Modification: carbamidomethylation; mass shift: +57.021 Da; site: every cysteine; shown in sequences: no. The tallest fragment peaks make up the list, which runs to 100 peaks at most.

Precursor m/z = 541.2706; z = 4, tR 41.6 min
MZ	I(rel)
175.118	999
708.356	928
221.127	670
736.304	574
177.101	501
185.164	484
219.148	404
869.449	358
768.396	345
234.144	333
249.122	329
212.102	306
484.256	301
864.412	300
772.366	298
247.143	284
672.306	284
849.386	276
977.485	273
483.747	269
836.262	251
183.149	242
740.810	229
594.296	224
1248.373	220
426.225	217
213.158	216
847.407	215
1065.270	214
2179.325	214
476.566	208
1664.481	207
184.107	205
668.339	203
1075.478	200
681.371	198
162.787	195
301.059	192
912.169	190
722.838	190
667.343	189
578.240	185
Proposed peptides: {"GTTFVIVTHNDKLSAQCDR": 0.90}
Theoretical neutral mass: 2161.0586 Da
Explained intensity: 28%
Cleavages seen: 8 of 18
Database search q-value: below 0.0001
Protein: Lipoprotein-releasing system, ATP-binding protein LolD (lolD, A0A0K2GCM8)
Order taken from the database: G1-I6, H9-D11, S14-A15, Q16-D18
Fragment matches: 175.118 -> y1 | 578.240 -> y4 | 672.306 -> y11^2 | 722.838 -> y12^2 | 736.304 -> y6 | 772.366 -> y13^2 | 849.386 -> y7 | 869.449 -> y15-18^2 | 977.485 -> y8 | 1075.478 -> y9-17

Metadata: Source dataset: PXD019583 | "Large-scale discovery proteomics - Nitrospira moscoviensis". The origin of the sample is Nitrospira moscoviensis. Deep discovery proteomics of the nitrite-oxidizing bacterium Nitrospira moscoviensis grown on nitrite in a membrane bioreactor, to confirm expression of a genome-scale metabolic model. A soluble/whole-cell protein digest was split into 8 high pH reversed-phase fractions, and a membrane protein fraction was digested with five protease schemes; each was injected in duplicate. The sample: run type: fraction series; strain: M-1; genome: NZ_CP011801.1; material: cells; medium: NOB mineral salts medium with nitrite; setting: membrane bioreactor, steady state; extract: soluble protein fraction, high pH reversed-phase fractionated; fraction: high pH fraction 6. Protease: trypsin. Mass spectrometer used: Q Exactive.